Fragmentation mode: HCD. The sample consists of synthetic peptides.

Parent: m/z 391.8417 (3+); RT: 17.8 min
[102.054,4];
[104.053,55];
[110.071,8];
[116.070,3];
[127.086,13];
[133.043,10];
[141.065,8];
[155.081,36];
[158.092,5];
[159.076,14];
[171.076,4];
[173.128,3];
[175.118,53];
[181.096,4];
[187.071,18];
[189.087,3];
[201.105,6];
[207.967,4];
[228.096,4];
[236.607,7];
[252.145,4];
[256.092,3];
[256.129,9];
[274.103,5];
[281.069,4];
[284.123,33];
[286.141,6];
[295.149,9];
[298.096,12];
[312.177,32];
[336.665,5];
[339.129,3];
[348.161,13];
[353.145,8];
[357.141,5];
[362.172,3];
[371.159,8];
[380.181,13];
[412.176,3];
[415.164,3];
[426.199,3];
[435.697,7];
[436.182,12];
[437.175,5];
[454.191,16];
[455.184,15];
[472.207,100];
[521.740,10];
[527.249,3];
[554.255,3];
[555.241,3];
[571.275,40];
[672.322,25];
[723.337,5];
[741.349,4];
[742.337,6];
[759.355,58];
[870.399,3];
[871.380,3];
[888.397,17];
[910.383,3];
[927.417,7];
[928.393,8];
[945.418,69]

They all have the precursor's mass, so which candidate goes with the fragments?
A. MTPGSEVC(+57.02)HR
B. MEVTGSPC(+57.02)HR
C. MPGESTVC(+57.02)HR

Selected: C, MPGESTVC(+57.02)HR.

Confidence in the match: very strong, 99%
Peak identities: 102.05 = imm(E); 104.05 = imm(M); 110.07 = imm(H); 127.09 = int. PG-CO; 133.04 = imm(C(cam)); 155.08 = int. PG; 158.09 = y1-NH3+; 159.08 = int. GE-CO; 171.08 = int. ST-H2O; 175.12 = y1+; 187.07 = int. GE; 189.09 = int. ST; 201.11 = a2+; 228.10 = y3-NH3++; 236.61 = y3++; 256.09 = int. GES-H2O; 274.10 = int. GES; 284.12 = int. PGE; 286.14 = y4++; 295.15 = y2-NH3+; 298.10 = int. C(+57.02)H; 312.18 = y2+; 336.67 = y5++; 348.16 = y9+++; 380.18 = y6++; 415.16 = b4+; 435.70 = y7-H2O++; 455.18 = y3-NH3+; 472.21 = y3+; 521.74 = y9++; 571.28 = y4+; 672.32 = y5+; 741.35 = y6-H2O+; 759.36 = y6+; 888.40 = y7+; 928.39 = y8-NH3+; 945.42 = y8+